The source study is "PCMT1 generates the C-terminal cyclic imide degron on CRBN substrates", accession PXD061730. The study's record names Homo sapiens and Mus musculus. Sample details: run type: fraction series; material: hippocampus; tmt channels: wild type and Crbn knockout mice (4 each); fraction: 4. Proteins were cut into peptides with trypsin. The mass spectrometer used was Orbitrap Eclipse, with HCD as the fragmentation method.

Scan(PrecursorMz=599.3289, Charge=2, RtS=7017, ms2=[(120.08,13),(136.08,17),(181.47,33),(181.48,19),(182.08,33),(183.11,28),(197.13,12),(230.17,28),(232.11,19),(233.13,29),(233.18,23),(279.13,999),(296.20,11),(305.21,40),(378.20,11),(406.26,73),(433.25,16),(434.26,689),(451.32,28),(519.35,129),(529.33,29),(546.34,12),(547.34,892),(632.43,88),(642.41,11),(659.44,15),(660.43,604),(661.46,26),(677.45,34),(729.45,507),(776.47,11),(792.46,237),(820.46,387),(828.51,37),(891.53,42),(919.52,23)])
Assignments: 182.08 [y_1 +Y], 279.13 [y_2 +P], 378.20 [y_3 +V], 434.26 [b_1 +[+304.2071]-E], 547.34 [b_2 +I], 660.43 [b_3 +I], 820.46 [b_4 +C[+57.0215]], 919.52 [b_5 +V], 529.33 [b_2-H2O], 642.41 [b_3-H2O], 406.26 [a_1], 519.35 [a_2], 632.43 [a_3], 792.46 [a_4], 891.53 [a_5], 197.13 [internal-VP], 136.08 [immonium Y], 305.21 [intact tag]
Assignment: [+304.2071]-EIIC[+57.0215]VPY
Match confidence: 85%
Next best: [+304.2071]-ELIC[+57.0215]VPY (confidence 10%)
PTMs: a TMTpro tag on the N-terminus and carbamidomethylation on C4
Calculated monoisotopic mass: 1196.6436 Da
Mass error: -0.3 ppm
Bonds covered: 6 of 6
Peptide ends: one end was not made by the enzyme
Order not shown by the fragments: none